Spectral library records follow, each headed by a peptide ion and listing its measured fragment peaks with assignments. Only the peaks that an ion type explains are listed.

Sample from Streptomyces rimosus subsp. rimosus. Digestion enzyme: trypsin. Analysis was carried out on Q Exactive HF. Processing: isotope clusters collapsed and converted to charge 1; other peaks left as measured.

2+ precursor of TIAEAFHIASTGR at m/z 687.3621
  110.072/17 "immonium H"
  120.081/4 "immonium F"
  173.093/3 "internal AE-CO"
  175.119/18 "y1"
  187.145/73 "a2"
  189.088/6 "internal ST"
  201.087/9 "internal AE"
  215.140/31 "b2"
  223.156/6 "internal HI-CO"
  251.151/9 "internal HI"
  272.125/10 "internal AEA"
  285.137/6 "internal FH"
  286.177/13 "b3"
  397.212/6 "b4-H2O"
  415.221/6 "b4"
  420.222/9 "y4"
  468.249/6 "b5-H2O"
  486.260/4 "b5"
  491.259/33 "y5"
  544.779/4 "y10++"
  604.343/33 "y6"
  741.402/70 "y7"
  770.384/7 "b7"
  888.472/36 "y8"
  959.509/38 "y9"
  1070.541/6 "y10-H2O"
  1088.552/20 "y10"
  1159.594/100 "y11"
  1272.673/4 "y12"
Confidence: secure

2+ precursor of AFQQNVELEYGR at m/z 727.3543
  101.072/56 "immonium Q"
  120.081/69 "immonium F"
  136.076/18 "immonium Y"
  175.120/53 "y1"
  191.119/42 "a2"
  219.113/25 "b2"
  395.205/13 "y3"
  524.250/17 "y4"
  637.336/16 "y5"
  766.376/41 "y6"
  865.448/14 "y7"
  979.484/36 "y8"
  1090.521/12 "y9-NH3"
  1107.547/32 "y9"
  1217.596/21 "y10-H2O"
  1453.714/100 "precursor"
Confidence: secure

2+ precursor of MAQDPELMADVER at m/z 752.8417
  104.054/8 "immonium M"
  175.091/13 "a2"
  175.120/13 "y1"
  199.108/3 "internal PE-CO"
  200.104/4 "internal AQ"
  203.086/9 "b2"
  216.099/3 "internal QD-CO"
  227.103/6 "internal PE"
  244.094/18 "internal QD"
  287.136/2 "y2-NH3"
  331.144/5 "b3"
  340.188/4 "internal PEL"
  342.129/3 "internal DPE"
  403.232/11 "y3"
  446.171/7 "b4"
  518.259/5 "y4"
  589.296/13 "y5"
  720.336/18 "y6"
  833.419/15 "y7"
  962.464/8 "y8"
  1059.517/100 "y9"
  1174.542/18 "y10"
  1284.593/5 "y11-H2O"
  1302.596/4 "y11"
Confidence: secure

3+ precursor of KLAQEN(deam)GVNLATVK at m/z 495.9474
  129.103/94 "y1-H2O"
  130.087/25 "y1-NH3"
  147.113/58 "y1"
  201.124/17 "y4-NH3++"
  246.182/23 "y2"
  268.166/25 "internal LAT-H2O"
  286.177/19 "internal LAT"
  302.100/14 "internal EN(deam)G"
  347.230/32 "y3"
  418.268/55 "y4"
  531.352/33 "y5"
  570.328/15 "b5"
  628.366/33 "y6-NH3"
  645.396/100 "y6"
  667.343/15 "b6-H2O"
  725.349/13 "b7-NH3"
  742.377/56 "b7"
  841.446/13 "b8"
  955.492/14 "b9"
Confidence: probable